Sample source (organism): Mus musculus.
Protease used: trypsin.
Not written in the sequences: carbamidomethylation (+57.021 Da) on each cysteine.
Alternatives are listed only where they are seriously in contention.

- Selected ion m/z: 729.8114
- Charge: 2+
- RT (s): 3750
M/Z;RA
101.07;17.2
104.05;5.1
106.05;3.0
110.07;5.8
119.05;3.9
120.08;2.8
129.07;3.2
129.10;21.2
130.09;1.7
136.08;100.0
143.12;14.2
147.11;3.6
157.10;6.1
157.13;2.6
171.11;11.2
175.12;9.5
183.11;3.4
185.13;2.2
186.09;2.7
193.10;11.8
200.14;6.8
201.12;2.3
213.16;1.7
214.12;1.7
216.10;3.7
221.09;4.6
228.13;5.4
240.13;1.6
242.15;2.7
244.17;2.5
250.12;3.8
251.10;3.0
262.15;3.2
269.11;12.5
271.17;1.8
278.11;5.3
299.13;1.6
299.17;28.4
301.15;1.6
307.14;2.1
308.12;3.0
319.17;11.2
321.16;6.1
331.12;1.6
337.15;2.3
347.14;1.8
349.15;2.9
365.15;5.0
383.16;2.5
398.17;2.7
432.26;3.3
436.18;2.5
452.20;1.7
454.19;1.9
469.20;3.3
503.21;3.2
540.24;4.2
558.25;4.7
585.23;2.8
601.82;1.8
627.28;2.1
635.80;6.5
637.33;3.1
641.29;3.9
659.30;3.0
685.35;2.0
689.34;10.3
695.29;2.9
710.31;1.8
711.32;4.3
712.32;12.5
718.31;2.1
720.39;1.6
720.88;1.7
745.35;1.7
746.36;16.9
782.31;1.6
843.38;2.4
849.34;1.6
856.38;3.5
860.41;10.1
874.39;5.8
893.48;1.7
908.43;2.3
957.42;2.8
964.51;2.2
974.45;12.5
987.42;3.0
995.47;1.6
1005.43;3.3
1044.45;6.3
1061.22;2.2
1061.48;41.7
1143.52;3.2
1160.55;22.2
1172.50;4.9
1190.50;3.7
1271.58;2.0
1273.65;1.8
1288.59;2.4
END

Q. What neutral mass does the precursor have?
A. Take the m/z, subtract 1.00728, multiply what remains by 2, and you get 1457.608 Da.

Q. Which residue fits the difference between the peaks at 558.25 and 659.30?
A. The residue mass of threonine (T) is 101.05, which matches the gap of 101.05.

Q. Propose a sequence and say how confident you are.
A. GVGSN[+0.9840]AATSQMAGGYS
Estimated confidence: very high, 98%
Alternative assignments: none

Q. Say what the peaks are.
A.
136.08 → immonium Y
129.10 → a2+
101.07 → immonium Q
269.11 → y2+
157.10 → b2+
874.39 → b10+
278.11 → int GGY
104.05 → immonium M
365.15 → y4-H2O+
1172.50 → b14-H2O+
558.25 → b7+
540.24 → b7-H2O+
641.29 → b8-H2O+
1190.50 → b14+
856.38 → b10-H2O+
469.20 → b6-H2O+
1005.43 → b11+
987.42 → b11-H2O+
659.30 → b8+
106.05 → y1+
251.10 → y2-H2O+
308.12 → y3-H2O+
349.15 → int AGGY
695.29 → y7-H2O+
585.23 → y6+
186.09 → int AGG
398.17 → b5-H2O+
436.18 → y5-H2O+
383.16 → y4+
454.19 → y5+
347.14 → int SQM
214.12 → b3+
331.12 → int GSN[+0.9840]A
301.15 → b4+
782.31 → y8-H2O+

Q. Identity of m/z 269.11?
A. The signal at m/z 269.11 corresponds to y2+, namely the last 2 residues (YS), charge 1+.

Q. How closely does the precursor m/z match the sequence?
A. Theoretical m/z 729.8119; mass error -0.7 ppm.

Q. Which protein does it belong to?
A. Plasmolipin (Pllp, Q9DCU2), residues 167 to 182.

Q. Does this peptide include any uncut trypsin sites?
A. There are none.